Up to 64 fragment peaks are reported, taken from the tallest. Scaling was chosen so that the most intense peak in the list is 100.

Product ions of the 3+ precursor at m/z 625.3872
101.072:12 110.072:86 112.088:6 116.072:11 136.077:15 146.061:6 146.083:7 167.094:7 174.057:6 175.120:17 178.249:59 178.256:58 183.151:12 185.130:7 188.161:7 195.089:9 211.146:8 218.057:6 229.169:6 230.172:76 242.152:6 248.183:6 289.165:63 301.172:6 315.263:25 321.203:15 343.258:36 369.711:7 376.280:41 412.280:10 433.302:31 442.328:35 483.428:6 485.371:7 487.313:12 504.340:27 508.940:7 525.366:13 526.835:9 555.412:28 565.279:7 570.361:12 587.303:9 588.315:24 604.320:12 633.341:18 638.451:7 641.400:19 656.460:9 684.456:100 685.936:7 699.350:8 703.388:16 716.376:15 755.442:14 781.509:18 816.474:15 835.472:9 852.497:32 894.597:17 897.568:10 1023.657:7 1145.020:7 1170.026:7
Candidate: (+229.16)-IVIEPIQPNHQK(+229.16) [0.99]
Error: +11.0 ppm
Explained intensity: 53%
Backbone bonds with an ion: 11 of 11
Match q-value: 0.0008
From protein: Flagellar protein FlaG protein (Dhaf_4161, B8FTS7)
Residues the ladder does not order: none
Identified fragments: {"immonium Q": 101.072, "immonium H": 110.072, "internal PI-CO": 183.151, "internal PI": 211.146, "tag ion": 230.172, "internal IQ": 242.152, "a1": 315.263, "y3++": 321.203, "b1": 343.258, "y4-NH3++": 369.711, "y1": 376.280, "b2": 442.328, "y2-NH3": 487.313, "y2": 504.340, "b3": 555.412, "y3": 641.400, "a4": 656.460, "b4": 684.456, "y4": 755.442, "b5": 781.509, "y5-NH3": 835.472, "y5": 852.497, "b6": 894.597}

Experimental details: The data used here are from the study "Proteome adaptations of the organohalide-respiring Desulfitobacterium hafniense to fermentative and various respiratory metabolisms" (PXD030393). Source organism: Desulfitobacterium hafniense DCB-2. Conditions of this sample: strain: DCB-2; material: cells; extract: OFF-Gel peptide fraction; fraction: 09. Proteins were proteolysed with trypsin. Instrument: Orbitrap Fusion Lumos, HCD.